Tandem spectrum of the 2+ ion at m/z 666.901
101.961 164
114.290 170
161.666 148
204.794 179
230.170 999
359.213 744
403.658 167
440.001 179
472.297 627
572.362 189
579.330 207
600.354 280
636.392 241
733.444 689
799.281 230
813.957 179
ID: [+229.1629]-EIQPPYK[+229.1629]
Estimated probability: 95%
Not ruled out: n/a
Mods: a TMT 6/10/11-plex tag on the N-terminus and a TMT 6/10/11-plex tag on K7
Calculated mass: 1331.7855 Da
Intensity explained: 70%
Bonds covered: 4 of 6
Species: Homo sapiens
Neutral mass: 1331.787 Da
Order not shown by the fragments: P5-K7
Assignments:
230.17,whole tag
359.21,b1+
472.30,b2+
572.36,a3+
600.35,b3+
636.39,y3+
733.44,y4+

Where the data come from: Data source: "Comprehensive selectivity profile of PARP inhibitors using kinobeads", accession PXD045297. The sample under study is from Homo sapiens. Recorded for this sample: material: lysate mix of HEK293, K-562, HepG2 cells and placenta; method: kinobeads pull-down, TMT labelled. Cleaved with trypsin.